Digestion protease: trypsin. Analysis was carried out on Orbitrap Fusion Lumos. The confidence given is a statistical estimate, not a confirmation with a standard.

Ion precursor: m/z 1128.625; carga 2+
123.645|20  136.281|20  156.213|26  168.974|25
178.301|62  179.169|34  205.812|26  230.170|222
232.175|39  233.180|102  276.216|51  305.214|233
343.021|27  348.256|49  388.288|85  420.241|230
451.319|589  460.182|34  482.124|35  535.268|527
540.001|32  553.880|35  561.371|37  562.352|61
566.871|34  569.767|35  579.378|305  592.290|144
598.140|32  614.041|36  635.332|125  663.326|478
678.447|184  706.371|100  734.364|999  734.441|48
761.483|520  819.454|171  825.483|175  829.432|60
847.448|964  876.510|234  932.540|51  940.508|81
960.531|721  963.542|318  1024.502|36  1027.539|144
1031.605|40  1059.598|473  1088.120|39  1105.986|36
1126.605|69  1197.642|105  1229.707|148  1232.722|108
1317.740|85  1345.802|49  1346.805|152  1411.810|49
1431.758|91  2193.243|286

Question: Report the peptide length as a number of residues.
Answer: The peptide has 16 residues.

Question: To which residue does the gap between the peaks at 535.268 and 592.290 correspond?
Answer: Spacing 57.022 -> glycine (G), residue mass 57.021.

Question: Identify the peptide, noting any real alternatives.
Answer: [+304.2071]-DDGAAILVAVSN[+0.9840]M[+15.9949]VQK[+304.2071] (0.99)

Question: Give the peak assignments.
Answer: 734.364: b5, 847.448: b6, 960.531: b7, 451.319: y1, 535.268: b2, 761.483: y4-CH4SO, 663.326: b4, 1059.598: b8, 963.542: y6-CH4SO, 579.378: y2, 876.510: y5-CH4SO, 305.214: intact tag, 420.241: b1, 678.447: y3, 825.483: y4, 819.454: a6, 1229.707: b10, 592.290: b3, 1027.539: y6, 635.332: a4, 1232.722: y9-CH4SO, 1197.642: y8, 706.371: a5, 1431.758: b12, 940.508: y5, 1126.605: y7, 562.352: y2-NH3, 829.432: b6-H2O, 932.540: a7, 1345.802: y10-CH4SO, 1031.605: a8, 561.371: y2-H2O